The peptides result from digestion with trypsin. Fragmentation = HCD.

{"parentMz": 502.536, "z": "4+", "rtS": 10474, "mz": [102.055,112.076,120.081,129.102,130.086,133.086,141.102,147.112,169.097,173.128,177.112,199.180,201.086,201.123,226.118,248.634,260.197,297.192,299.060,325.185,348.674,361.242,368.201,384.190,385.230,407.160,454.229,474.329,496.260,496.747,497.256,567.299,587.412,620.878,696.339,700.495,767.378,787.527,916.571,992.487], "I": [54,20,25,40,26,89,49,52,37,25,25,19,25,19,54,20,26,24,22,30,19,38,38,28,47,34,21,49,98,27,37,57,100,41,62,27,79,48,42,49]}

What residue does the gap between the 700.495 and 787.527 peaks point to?
Gap of 87.032 observed, consistent with residue mass 87.032 for serine (S).

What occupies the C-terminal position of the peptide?
K, that is, lysine.

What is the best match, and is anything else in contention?
RGPGQAEAPAGVESILLTIK
Confidence: very high
Not ruled out: n/a

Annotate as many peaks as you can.
immonium E = 102.06, y1-H2O = 129.10, y1-NH3 = 130.09, AP-CO internal = 141.10, y1 = 147.11, AP internal = 169.10, SI-CO internal = 173.13, AE internal = 201.09, SI internal = 201.12, PAG internal = 226.12, b5++ = 248.63, y2 = 260.20, PAGV internal = 325.19, b7++ = 348.67, y3 = 361.24, b4 = 368.20, b8++ = 384.19, PAGVE internal = 454.23, y4 = 474.33, b5 = 496.26, b11++ = 496.75, b6 = 567.30, y5 = 587.41, y12++ = 620.88, b7 = 696.34, y6 = 700.50, b8 = 767.38, y7 = 787.53, y8 = 916.57, b11 = 992.49